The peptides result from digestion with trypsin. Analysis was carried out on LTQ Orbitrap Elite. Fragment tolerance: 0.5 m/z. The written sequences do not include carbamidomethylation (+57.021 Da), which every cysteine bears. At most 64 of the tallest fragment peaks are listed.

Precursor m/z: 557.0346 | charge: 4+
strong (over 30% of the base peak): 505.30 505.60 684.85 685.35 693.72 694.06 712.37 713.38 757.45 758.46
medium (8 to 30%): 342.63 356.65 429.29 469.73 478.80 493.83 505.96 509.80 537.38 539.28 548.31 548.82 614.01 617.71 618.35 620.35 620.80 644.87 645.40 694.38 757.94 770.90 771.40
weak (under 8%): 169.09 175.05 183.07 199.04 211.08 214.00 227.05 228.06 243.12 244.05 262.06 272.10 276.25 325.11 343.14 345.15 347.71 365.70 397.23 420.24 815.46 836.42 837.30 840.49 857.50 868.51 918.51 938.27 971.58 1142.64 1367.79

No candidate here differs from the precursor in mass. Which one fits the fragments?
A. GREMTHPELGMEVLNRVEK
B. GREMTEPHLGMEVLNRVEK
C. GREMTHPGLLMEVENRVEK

A, which is GREMTHPELGMEVLNRVEK. Matched b and y ions by option: 18 for A, 15 for B and 10 for C.

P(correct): 0.99
Marked peaks: b2 at 214.00, y2 at 276.25, b3-H2O at 325.11, b3 at 343.14, b6²⁺ at 356.65, y7²⁺ at 429.29, b8²⁺ at 469.73, y8²⁺ at 493.83, y13³⁺ at 505.30, b16³⁺ at 617.71, b11²⁺ at 620.35, y5 at 645.40, b12²⁺ at 684.85, b18³⁺ at 693.72, b6-H2O at 694.38, b6 at 712.37, b6 13C at 713.38, y13²⁺ at 757.45, y7-NH3 at 840.49, y7 at 857.50